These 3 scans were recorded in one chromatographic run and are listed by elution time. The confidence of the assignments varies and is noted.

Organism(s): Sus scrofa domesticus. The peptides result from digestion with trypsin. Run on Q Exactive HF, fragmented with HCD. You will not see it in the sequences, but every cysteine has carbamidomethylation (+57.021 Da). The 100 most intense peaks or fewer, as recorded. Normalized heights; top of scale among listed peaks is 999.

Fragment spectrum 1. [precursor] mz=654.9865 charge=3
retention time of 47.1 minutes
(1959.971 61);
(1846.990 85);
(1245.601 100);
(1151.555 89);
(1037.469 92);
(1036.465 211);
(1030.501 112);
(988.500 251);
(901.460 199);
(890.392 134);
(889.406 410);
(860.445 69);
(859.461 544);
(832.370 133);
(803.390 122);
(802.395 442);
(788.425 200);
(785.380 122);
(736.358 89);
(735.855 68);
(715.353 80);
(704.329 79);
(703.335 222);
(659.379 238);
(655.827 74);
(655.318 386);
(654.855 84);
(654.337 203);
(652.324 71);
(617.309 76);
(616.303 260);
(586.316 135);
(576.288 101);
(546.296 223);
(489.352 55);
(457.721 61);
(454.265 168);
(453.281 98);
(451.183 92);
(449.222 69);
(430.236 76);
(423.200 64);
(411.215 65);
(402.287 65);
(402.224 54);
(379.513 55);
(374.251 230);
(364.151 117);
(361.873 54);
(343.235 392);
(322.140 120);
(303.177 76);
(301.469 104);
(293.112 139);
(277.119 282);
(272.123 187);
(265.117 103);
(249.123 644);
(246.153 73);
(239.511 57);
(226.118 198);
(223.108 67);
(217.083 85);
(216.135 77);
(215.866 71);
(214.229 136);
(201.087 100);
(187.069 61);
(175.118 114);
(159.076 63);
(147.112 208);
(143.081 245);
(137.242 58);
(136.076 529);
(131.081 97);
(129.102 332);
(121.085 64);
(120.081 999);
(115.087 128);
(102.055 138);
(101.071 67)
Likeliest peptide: FESKPQSQEVSEDQPVK as its M+1 isotope
Posterior probability: 99%
Lower-ranked matches: none
Modified residues: none
Neutral mass: 1961.938 Da (M+1 peak)
Identified fragments: {"147.112": "y1", "343.235": "y3", "586.316": "y5", "715.353": "y6", "802.395": "y7", "901.460": "y8", "1030.501": "y9", "1245.601": "y11", "735.855": "y13 2+", "277.119": "b2", "364.151": "b3", "129.102": "y1-H2O", "453.281": "y4-H2O", "454.265": "y4-NH3", "785.380": "y7-NH3", "457.721": "b8-H2O 2+", "249.123": "a2", "101.071": "imm(Q)", "102.055": "imm(E)", "120.081": "imm(F)", "121.085": "imm(F) isotope", "736.358": "y13 2+ isotope"}

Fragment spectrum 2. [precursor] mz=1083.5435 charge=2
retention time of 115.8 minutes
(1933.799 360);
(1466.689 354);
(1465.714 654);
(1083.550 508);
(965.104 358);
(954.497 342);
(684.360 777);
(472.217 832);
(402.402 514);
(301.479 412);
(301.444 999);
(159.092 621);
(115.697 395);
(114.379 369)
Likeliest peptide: DIWGVEPSAQQAQAPSLPRD as its M+1 isotope
Posterior probability: 60%
Lower-ranked matches: none
Neutral mass: 2165.072 Da (M+1 peak)
Identified fragments: {"684.360": "y6", "954.497": "y9", "1465.714": "y14", "472.217": "b4", "159.092": "imm(W)"}

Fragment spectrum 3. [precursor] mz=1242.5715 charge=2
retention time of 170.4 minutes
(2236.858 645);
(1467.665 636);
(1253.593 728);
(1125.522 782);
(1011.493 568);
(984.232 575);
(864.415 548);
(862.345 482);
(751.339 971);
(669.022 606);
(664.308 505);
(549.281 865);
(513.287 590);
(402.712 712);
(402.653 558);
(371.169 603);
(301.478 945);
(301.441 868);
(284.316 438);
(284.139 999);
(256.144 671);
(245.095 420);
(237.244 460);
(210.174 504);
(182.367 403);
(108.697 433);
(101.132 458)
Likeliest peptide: GLPWSCSVEDVQNFLSDCTIR as its M+1 isotope
Posterior probability: 90%
Lower-ranked matches: none
Modified residues: only the fixed ones
Neutral mass: 2483.128 Da (M+1 peak)
Identified fragments: {"549.281": "y4", "664.308": "y5", "751.339": "y6", "1011.493": "y8", "1253.593": "y10", "371.169": "internal PWS"}